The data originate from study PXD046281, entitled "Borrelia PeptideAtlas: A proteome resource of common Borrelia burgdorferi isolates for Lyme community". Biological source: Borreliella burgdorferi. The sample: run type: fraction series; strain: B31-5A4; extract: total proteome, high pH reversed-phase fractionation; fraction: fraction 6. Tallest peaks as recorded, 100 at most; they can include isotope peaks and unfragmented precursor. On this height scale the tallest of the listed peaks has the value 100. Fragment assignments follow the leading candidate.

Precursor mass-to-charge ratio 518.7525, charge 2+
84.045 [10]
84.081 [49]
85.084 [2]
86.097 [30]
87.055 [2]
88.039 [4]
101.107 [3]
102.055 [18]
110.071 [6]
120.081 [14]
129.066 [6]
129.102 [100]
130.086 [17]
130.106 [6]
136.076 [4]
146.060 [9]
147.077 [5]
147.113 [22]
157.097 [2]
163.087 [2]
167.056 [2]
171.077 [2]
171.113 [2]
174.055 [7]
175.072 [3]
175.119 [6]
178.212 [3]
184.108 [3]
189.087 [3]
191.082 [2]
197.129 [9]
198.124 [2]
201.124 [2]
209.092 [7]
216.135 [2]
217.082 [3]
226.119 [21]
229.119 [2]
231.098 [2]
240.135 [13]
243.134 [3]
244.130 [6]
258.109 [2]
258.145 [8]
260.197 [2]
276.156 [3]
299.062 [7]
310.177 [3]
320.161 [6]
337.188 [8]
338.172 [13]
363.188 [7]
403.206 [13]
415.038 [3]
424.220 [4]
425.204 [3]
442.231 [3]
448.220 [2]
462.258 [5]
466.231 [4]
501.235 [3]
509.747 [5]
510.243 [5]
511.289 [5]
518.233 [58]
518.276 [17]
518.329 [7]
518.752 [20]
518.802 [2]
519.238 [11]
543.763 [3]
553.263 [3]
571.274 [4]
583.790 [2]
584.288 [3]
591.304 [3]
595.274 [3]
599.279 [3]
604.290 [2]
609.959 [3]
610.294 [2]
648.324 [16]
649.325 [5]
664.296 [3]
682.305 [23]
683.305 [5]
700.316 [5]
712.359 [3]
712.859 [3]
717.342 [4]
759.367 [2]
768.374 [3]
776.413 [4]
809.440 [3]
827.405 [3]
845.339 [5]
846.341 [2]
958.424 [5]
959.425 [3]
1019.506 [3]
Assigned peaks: -
Assignment: no reliable match
Precursor neutral mass: 1035.490 Da